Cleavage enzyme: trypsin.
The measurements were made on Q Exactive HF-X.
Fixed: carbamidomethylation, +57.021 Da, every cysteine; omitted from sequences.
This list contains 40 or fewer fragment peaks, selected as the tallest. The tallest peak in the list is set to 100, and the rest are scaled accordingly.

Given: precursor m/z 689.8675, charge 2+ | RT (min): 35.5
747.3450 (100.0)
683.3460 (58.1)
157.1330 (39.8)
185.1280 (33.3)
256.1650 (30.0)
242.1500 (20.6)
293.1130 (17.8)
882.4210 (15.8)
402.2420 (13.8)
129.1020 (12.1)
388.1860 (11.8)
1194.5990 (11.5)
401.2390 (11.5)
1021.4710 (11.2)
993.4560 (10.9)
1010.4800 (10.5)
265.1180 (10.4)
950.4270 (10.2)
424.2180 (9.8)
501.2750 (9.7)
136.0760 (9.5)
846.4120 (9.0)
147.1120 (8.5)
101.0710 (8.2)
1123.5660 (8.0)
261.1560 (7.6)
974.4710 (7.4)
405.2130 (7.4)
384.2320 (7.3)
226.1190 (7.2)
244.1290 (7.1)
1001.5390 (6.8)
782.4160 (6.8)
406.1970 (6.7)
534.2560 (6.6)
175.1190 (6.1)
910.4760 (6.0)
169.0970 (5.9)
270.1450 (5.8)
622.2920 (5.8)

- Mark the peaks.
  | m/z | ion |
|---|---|
| 147.1120 | y1 +K |
| 261.1560 | y2 +N |
| 424.2180 | y3 +Y |
| 882.4210 | y7 |
| 1010.4800 | y8 +Q |
| 1123.5660 | y9 +L |
| 1194.5990 | y10 +A |
| 185.1280 | b2 +AI |
| 256.1650 | b3 +A |
| 129.1020 | y1-H2O |
| 244.1290 | y2-NH3 |
| 993.4560 | y8-NH3 |
| 157.1330 | a2 |
| 388.1860 | internal-EIY-H2O |
| 406.1970 | internal-EIY |
| 101.0710 | imm Q |
| 136.0760 | imm Y |

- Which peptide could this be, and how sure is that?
  AIALQSEEIYNK
Certainty: 0.99

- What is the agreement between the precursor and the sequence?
  Taking 689.8643 as the calculated m/z, the error equals +4.7 ppm.

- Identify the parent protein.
  S-adenosylmethionine-dependent methyltransferase UmaA (umaA, Q6MX39, Mycobacterium tuberculosis), residues 249 to 260.

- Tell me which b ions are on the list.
  b2 and b3.

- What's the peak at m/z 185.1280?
  m/z: 185.1280 | Ion: b2 | Description: the first 2 residues (AI), charge 1+